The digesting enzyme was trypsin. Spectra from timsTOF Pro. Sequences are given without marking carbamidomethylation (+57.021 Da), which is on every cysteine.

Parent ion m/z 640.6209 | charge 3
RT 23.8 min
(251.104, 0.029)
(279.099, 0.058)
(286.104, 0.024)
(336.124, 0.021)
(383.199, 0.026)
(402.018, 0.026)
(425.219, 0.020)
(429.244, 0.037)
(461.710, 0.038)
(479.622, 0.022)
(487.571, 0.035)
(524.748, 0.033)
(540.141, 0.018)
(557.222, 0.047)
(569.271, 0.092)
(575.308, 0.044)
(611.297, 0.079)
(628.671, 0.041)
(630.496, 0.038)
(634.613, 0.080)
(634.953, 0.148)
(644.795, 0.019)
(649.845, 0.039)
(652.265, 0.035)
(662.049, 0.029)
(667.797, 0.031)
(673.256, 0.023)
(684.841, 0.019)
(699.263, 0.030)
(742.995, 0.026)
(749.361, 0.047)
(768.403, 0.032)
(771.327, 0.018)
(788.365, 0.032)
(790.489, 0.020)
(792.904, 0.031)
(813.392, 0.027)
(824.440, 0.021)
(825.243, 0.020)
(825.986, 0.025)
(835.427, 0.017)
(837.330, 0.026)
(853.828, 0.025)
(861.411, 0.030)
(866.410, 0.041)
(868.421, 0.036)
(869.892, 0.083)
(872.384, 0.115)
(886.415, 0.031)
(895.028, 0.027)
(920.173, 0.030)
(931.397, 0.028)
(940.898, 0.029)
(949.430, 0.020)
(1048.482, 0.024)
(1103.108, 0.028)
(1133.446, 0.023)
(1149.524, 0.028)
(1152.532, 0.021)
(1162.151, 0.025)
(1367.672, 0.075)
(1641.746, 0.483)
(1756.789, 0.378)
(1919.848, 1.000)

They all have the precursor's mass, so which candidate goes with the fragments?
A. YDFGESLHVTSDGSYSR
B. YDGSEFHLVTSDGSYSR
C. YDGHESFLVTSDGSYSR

YDGSEFHLVTSDGSYSR, option B.

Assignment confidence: 99%
Fragment ions:
- a2, 251.104
- b2, 279.099
- b3, 336.124
- y3, 425.219
- b9²⁺, 524.748
- y5, 569.271
- y11²⁺, 611.297
- precursor-H2O³⁺, 634.613
- precursor-NH3³⁺, 634.953
- y12²⁺, 684.841
- b6, 699.263
- y13²⁺, 749.361
- y7, 771.327
- y16-H2O²⁺, 869.892
- y8, 872.384
- b8-H2O, 931.397
- b8, 949.430
- b9, 1048.482
- b10, 1149.524
- y15, 1641.746
- y16, 1756.789
- precursor, 1919.848